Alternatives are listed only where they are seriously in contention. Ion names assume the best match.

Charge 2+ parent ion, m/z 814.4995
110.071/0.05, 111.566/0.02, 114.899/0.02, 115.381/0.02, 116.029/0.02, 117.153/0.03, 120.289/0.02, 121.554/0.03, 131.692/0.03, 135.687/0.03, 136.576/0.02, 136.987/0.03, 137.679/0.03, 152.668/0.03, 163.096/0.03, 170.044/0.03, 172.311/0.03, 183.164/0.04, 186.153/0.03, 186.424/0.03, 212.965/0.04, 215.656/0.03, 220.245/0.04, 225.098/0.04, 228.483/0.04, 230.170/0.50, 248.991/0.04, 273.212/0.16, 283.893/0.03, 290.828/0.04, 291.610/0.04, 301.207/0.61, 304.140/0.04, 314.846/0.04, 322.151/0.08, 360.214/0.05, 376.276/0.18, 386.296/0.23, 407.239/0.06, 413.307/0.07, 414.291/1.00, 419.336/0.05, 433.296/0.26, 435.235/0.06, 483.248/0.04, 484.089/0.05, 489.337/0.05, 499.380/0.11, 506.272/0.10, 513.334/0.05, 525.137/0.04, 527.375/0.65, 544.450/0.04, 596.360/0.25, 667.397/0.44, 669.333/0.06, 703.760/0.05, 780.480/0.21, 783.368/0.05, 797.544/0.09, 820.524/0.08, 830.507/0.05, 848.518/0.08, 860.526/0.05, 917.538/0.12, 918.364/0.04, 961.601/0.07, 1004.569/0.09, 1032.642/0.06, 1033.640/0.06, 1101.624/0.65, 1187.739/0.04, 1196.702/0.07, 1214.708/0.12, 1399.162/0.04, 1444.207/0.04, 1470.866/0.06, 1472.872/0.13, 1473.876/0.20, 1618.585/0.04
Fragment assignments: 376.276 -> y1 +K[+229.1629], 433.296 -> y2 +G, 596.360 -> y3 +Y, 667.397 -> y4 +A, 780.480 -> y5 +L, 917.538 -> y6 +H, 1004.569 -> y7 +S, 1101.624 -> y8 +P, 1214.708 -> y9 +I, 301.207 -> b1 +[+229.1629]-A, 414.291 -> b2 +I, 527.375 -> b3 +I, 848.518 -> b6 +PSH, 961.601 -> b7 +L, 1032.642 -> b8 +A, 1196.702 -> y9-H2O, 830.507 -> b6-H2O, 273.212 -> a1, 386.296 -> a2, 499.380 -> a3, 820.524 -> a6, 225.098 -> SH internal, 304.140 -> PSH-H2O internal, 322.151 -> PSH internal, 435.235 -> IPSH internal, 506.272 -> PSHLA internal, 669.333 -> PSHLAY internal, 110.071 -> H immonium, 230.170 -> whole tag, 1033.640 -> b8 13C
Proposed peptides:
* [+229.1629]-AIIPSHLAYGK[+229.1629] [0.99]
Modifications: a TMT 6/10/11-plex tag on the N-terminus and a TMT 6/10/11-plex tag on K11; Elemental formula: C71[13C]8H128N16[15N]2O18; Precursor error: -1.1 ppm; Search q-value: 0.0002; Protein's organism: Homo sapiens; Measured neutral mass: 1626.984 Da

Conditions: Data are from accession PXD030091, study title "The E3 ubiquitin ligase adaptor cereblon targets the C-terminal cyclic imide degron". Organisms in this study: Homo sapiens and Bos taurus. Sample details: strain: MM.1S; material: cells. Proteolysis was carried out with trypsin. Setup: Orbitrap Fusion Lumos, HCD.